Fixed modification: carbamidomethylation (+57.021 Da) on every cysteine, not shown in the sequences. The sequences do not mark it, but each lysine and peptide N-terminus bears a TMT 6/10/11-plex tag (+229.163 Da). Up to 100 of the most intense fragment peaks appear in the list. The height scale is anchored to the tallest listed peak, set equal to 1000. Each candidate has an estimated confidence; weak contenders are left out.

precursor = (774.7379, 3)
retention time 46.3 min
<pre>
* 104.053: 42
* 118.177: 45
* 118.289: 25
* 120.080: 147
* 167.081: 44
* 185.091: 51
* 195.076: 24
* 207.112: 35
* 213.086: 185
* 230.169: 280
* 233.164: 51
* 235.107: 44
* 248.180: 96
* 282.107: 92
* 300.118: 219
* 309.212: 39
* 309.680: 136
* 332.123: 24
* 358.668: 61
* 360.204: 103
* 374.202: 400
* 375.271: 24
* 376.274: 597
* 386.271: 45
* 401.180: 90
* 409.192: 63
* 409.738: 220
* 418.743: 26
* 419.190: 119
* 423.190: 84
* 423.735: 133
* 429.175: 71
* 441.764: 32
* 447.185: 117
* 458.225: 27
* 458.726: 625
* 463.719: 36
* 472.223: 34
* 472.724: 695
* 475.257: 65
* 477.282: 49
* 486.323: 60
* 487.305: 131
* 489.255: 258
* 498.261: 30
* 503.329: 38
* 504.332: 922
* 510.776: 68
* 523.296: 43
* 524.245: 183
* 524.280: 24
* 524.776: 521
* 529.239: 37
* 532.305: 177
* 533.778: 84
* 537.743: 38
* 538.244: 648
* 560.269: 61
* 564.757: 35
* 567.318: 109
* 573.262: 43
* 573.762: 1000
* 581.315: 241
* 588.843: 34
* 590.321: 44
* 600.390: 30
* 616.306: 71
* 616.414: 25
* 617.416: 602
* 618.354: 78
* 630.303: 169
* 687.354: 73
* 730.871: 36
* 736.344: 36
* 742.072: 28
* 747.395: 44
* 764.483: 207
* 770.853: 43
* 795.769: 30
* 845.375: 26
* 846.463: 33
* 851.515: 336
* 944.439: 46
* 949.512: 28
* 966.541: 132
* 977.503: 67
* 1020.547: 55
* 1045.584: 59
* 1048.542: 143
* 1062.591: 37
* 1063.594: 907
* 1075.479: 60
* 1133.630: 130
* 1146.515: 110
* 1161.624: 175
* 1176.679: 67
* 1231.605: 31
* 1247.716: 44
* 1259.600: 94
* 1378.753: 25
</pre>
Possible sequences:
1. RYS(+79.97)EVMALPDSFIQK: 0.99
Modifications: phosphorylation on S3; Calculated monoisotopic mass: 2321.1897 Da; Precursor error: +1.0 ppm; Share of listed intensity explained: 80%; Cleavages seen: 13 of 14; Protein match: Pyruvate kinase (pklr, Q7SXK3); Location: 7-21; Taxon: Danio rerio
Matched peaks:
* 573.76 = b7++
* 504.33 = y2
* 1063.59 = y7
* 472.72 = b5++
* 538.24 = b6++
* 617.42 = y3
* 376.27 = y1
* 524.78 = b7-H3PO4++
* 374.20 = b4-H3PO4++
* 851.52 = y5
* 230.17 = intact tag
* 489.26 = b6-H3PO4++
* 581.32 = b8-H3PO4++
* 300.12 = int. PDS
* 764.48 = y4
* 213.09 = int. PD
* 532.31 = y7++
* 1161.62 = b8-H3PO4
* 630.30 = b8++
* 120.08 = imm(F)
* 1048.54 = b7-H3PO4
* 309.68 = b3-H3PO4++
* 423.74 = b5-H3PO4++
* 966.54 = y6
* 487.31 = y2-NH3
* 447.19 = int. PDSF
* 1146.52 = b7
* 1259.60 = b8
* 282.11 = int. PDS-H2O
* 423.19 = b4++
* 618.35 = b3-H3PO4
* 687.35 = b10-H3PO4++
* 977.50 = b6-H3PO4
* 1176.68 = y8
* 475.26 = y6-NH3++
* 560.27 = int. PDSFI
* 358.67 = b3++
* 486.32 = y2-H2O
* 1075.48 = b6
* 1045.58 = y7-H2O
* 185.09 = int. PD-CO
* 944.44 = b5
* 386.27 = b1
* 747.40 = b4-H3PO4
* 235.11 = int. SF
* 1247.72 = y9
* 523.30 = y7-H2O++
* 770.85 = b11-H2O++
* 104.05 = imm(M)
* 309.21 = y3++
* 529.24 = b6-H2O++
* 730.87 = b11-H3PO4++
* 463.72 = b5-H2O++
* 736.34 = b10++
* 564.76 = b7-H2O++
* 207.11 = int. SF-CO
* 588.84 = y8++
* 846.46 = b5-H3PO4
* 1231.61 = a8
* 600.39 = y3-NH3
* 949.51 = y6-NH3
* 742.07 = parent-H3PO4+++
* 845.38 = b4
* 1378.75 = y10

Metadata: Taxon: Danio rerio. The study asks how loss of the fatty acid elongase elovl6 rewires lipid and glucose metabolism in zebrafish liver. Livers of wild-type and elovl6 knockout fish (three fish pooled per sample, three samples per genotype) were analysed by transcriptomics, TMT proteomics and TMT phosphoproteomics. These runs are high-pH fractions of one TMT-labelled, phosphopeptide-enriched pool holding both genotypes. Recorded for this sample: material: liver; extract: IMAC phosphopeptide enrichment; tmt mix: wild type and elovl6 knockout livers. For digestion, trypsin was used. Fragment spectra were generated by HCD and measured on Q Exactive Plus.